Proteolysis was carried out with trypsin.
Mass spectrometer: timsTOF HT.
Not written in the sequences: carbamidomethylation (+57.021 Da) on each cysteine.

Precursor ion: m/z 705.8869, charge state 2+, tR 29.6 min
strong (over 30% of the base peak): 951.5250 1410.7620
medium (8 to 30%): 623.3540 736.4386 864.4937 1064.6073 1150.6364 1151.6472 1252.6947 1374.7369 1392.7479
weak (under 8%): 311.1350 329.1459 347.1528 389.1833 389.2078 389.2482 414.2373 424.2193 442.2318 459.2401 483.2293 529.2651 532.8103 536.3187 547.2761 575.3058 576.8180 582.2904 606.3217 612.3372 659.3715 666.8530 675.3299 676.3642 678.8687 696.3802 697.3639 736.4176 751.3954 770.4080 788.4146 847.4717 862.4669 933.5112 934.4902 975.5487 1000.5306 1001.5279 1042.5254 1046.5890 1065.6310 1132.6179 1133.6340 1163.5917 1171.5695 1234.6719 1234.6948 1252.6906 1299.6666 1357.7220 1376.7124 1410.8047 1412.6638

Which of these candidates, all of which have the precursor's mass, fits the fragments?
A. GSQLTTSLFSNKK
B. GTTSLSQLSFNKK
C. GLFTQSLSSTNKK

Option B. The matched b and y ions number 5 for A, 14 for B and 2 for C.

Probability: 99%
Marked peaks: 329.15 [b4-H2O], 347.15 [b4], 389.25 [y3], 442.23 [b5-H2O], 529.27 [b6-H2O], 532.81 [y9(2+)], 536.32 [y4], 547.28 [b6], 606.32 [y5-NH3], 623.35 [y5], 675.33 [b7], 697.36 [precursor-NH3(2+)], 736.44 [y6], 770.41 [b8-H2O], 788.41 [b8], 847.47 [y7-NH3], 864.49 [y7], 933.51 [y8-H2O], 934.49 [y8-NH3], 951.53 [y8], 1046.59 [y9-H2O], 1064.61 [y9], 1133.63 [y10-H2O], 1151.65 [y10], 1234.67 [y11-H2O], 1252.69 [y11], 1410.76 [precursor]